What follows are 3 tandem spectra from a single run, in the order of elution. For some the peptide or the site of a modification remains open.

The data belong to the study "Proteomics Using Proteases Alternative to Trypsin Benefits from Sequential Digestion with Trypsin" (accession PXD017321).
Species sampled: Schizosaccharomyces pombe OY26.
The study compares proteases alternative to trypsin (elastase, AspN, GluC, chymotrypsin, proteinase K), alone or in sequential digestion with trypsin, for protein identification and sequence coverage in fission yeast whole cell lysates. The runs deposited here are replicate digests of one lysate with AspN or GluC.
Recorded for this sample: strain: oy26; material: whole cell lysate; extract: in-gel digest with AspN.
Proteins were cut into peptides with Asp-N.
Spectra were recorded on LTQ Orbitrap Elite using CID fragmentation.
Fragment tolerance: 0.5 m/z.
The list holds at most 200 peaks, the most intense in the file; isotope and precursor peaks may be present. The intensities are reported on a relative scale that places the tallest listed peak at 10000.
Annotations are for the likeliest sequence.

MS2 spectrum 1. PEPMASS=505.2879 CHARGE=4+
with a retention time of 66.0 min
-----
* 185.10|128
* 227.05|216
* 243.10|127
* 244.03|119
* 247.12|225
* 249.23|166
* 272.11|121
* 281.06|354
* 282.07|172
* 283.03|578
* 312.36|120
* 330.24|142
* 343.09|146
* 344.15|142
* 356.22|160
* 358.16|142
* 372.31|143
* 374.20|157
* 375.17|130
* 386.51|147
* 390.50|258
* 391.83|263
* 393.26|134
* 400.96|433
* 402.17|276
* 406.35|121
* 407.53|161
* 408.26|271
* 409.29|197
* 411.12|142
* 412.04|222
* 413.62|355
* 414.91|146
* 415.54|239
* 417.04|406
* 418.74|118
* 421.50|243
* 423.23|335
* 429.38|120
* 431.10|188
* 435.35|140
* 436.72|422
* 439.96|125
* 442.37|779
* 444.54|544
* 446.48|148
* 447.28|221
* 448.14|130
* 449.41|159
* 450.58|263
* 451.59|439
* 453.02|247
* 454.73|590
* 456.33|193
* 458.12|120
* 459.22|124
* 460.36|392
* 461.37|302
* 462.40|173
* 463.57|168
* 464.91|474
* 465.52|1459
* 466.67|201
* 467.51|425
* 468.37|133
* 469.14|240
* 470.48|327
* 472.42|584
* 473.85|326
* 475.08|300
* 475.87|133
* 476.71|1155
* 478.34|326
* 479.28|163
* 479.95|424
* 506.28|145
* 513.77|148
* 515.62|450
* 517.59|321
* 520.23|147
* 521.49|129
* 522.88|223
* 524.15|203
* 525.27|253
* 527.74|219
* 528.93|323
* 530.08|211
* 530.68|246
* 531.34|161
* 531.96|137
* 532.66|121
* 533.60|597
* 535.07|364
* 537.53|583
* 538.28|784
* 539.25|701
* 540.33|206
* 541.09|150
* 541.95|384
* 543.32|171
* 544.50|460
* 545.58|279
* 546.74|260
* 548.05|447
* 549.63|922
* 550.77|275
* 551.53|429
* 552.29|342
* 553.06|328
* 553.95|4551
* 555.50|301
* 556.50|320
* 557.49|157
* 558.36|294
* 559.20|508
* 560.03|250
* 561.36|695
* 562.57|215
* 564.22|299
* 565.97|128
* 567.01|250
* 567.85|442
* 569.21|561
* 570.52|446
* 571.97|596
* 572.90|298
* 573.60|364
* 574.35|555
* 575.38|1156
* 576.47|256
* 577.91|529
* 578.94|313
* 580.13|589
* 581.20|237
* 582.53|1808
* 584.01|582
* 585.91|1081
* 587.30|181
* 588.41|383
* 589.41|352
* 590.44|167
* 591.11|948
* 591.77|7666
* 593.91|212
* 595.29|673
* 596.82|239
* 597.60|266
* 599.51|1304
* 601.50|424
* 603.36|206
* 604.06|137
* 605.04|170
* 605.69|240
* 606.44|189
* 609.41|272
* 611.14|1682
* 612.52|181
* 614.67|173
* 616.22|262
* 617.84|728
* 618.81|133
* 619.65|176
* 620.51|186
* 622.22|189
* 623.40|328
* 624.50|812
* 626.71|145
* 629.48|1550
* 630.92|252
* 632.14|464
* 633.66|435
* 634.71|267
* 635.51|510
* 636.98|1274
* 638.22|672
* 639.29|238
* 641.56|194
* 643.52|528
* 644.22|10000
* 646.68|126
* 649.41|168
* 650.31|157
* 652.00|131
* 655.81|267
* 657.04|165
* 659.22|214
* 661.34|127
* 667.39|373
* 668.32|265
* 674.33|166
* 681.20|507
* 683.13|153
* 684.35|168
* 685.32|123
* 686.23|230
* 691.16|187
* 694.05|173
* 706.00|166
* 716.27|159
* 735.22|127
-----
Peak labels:
247.12 y2+
525.27 b4+
591.77 b15+++
465.52 b8-H2O++
553.95 b14+++ or y5+
Peptide: DRPRIHTAKYLLGHIID
Posterior probability: 90%
Mods: none
Share of listed intensity explained: 16%

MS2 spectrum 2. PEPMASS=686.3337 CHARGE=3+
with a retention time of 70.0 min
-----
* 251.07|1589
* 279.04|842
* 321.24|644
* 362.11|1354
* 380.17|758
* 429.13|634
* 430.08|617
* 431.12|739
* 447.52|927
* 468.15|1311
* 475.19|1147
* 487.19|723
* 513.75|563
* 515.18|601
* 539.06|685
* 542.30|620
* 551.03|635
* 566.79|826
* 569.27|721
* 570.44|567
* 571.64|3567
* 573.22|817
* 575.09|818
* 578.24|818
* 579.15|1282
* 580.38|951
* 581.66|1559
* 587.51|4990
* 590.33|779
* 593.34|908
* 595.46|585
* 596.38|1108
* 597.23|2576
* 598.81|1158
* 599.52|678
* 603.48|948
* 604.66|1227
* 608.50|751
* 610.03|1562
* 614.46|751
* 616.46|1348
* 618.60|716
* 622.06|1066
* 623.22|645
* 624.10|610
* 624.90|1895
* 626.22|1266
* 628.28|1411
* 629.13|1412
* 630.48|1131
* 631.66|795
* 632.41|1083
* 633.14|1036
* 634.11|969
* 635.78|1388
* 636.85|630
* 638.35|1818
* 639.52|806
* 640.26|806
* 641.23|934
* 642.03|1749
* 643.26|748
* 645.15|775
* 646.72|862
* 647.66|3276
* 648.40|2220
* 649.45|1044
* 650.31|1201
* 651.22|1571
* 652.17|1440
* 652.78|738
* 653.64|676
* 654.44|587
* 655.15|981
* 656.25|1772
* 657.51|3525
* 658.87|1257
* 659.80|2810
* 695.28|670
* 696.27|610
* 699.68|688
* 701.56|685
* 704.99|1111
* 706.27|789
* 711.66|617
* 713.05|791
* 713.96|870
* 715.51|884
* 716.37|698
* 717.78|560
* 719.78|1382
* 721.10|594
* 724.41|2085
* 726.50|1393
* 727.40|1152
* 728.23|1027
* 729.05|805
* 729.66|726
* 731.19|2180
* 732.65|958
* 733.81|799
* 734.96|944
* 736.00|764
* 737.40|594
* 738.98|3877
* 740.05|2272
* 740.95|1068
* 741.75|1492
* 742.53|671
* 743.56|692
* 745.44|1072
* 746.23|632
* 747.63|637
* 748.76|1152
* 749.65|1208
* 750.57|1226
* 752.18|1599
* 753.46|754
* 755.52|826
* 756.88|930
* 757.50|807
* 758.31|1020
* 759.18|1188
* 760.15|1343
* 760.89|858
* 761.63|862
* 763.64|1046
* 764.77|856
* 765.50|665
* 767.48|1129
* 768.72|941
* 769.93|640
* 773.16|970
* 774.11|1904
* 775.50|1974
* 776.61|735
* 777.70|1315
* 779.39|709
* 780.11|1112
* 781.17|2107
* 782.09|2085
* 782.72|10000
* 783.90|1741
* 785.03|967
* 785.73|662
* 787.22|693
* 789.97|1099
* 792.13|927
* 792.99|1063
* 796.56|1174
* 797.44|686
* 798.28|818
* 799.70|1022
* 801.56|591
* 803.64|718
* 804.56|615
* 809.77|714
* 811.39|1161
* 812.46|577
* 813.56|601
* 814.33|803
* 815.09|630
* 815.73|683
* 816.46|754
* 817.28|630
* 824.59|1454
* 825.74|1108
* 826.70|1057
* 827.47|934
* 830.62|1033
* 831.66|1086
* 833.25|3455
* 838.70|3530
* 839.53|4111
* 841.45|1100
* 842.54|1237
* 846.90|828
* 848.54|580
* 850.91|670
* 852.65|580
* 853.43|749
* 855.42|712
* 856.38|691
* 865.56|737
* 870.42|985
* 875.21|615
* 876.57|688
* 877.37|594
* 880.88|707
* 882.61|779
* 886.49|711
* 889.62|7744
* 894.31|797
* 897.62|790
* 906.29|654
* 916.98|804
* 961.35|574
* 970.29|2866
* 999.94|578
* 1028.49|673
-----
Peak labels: -
Peptide: unassigned

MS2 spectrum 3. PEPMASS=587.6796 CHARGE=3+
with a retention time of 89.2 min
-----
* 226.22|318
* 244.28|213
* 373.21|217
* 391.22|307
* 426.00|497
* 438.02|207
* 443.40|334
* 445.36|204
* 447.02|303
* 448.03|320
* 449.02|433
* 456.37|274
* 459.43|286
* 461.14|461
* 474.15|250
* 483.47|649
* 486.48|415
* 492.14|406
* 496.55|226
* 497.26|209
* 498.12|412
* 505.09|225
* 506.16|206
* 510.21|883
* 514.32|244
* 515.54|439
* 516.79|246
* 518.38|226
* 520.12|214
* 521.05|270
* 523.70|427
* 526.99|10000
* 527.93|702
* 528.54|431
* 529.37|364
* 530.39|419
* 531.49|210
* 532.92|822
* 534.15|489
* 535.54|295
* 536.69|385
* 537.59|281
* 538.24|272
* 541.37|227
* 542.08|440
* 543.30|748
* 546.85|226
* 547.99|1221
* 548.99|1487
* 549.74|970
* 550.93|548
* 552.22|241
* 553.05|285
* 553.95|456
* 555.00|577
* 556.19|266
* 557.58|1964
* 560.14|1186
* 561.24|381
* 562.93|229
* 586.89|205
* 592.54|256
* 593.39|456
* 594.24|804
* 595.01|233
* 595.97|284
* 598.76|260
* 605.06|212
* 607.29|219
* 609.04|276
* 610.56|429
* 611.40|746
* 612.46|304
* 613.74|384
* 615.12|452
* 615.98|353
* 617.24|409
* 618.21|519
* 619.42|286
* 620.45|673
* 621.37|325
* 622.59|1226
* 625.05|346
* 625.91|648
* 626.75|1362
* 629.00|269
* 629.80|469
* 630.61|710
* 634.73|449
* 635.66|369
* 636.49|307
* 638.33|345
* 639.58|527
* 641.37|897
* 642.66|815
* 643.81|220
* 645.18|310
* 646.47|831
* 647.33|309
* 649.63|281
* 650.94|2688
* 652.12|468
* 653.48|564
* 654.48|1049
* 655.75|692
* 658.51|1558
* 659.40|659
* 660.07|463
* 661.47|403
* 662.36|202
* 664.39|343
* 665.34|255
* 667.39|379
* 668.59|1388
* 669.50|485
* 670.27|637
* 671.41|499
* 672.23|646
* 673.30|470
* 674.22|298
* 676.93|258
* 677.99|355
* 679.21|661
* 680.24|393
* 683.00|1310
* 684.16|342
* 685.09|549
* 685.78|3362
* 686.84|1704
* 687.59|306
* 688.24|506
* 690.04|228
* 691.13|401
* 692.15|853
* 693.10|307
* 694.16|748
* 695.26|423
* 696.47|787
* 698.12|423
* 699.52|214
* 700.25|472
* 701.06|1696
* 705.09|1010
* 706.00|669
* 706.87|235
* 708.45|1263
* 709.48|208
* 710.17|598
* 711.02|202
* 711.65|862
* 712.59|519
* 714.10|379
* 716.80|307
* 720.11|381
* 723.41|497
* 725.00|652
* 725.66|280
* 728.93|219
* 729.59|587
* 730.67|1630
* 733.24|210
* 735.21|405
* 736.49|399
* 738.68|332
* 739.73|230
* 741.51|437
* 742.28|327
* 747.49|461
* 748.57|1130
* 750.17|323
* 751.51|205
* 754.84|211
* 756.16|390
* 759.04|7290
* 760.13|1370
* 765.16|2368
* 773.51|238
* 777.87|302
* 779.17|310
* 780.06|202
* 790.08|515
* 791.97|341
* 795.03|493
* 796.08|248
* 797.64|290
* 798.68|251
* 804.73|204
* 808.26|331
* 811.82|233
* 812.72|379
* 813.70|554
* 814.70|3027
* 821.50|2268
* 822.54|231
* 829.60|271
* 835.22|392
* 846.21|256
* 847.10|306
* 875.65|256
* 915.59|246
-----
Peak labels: -
Peptide: no reliable match